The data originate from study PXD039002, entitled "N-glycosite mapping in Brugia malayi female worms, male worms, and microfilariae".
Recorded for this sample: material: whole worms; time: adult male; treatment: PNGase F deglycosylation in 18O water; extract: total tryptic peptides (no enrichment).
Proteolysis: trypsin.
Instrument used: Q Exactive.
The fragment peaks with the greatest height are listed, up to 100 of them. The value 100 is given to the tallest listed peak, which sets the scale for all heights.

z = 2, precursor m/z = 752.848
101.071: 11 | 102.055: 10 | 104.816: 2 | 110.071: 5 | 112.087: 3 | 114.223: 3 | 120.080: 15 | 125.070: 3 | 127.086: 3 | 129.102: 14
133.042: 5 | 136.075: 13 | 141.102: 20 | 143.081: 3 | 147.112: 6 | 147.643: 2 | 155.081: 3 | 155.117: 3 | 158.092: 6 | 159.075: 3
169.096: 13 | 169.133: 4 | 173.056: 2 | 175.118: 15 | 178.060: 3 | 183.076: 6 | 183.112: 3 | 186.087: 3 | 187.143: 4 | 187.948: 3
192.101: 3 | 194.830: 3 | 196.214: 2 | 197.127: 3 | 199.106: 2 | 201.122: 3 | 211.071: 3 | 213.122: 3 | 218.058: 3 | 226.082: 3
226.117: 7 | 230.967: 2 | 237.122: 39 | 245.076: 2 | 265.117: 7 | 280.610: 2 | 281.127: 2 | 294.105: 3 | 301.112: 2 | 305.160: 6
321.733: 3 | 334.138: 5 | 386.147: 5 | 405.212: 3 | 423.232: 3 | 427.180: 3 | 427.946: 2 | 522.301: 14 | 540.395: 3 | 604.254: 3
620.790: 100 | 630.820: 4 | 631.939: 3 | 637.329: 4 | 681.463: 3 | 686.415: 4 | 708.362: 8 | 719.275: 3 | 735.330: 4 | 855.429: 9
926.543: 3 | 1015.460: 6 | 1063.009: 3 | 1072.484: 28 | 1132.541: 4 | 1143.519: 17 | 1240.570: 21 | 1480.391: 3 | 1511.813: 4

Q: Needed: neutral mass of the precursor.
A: Neutral mass = 2 × (m/z − 1.00728) = 1503.681 Da.

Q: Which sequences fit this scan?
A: TYPAGC(+57.02)FADVTFR, near certain, 99%

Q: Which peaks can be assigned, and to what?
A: R-NH3 immonium = 112.087, F immonium = 120.080, C(cam) immonium = 133.042, Y immonium = 136.075, int(PA-CO) = 141.102, y1-NH3 = 158.092, int(PA) = 169.096, y1 = 175.118, int(VT-H2O) = 183.112, int(VT) = 201.122, int(GC(+57.02)) = 218.058, int(PAG) = 226.117, a2 = 237.122, b2 = 265.117, y2-NH3 = 305.160, int(FAD) = 334.138, int(PAGC(+57.02)) = 386.147, y3 = 423.232, y4 = 522.301, int(PAGC(+57.02)FA) = 604.254, y11(2+) = 620.790, y5 = 637.329, y6 = 708.362, y7 = 855.429, y8 = 1015.460, y9 = 1072.484, y10 = 1143.519, y11 = 1240.570

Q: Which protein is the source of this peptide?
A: Bm1892 (bma-ahsa-1, A0A0H5SAB9), residues 288 to 300.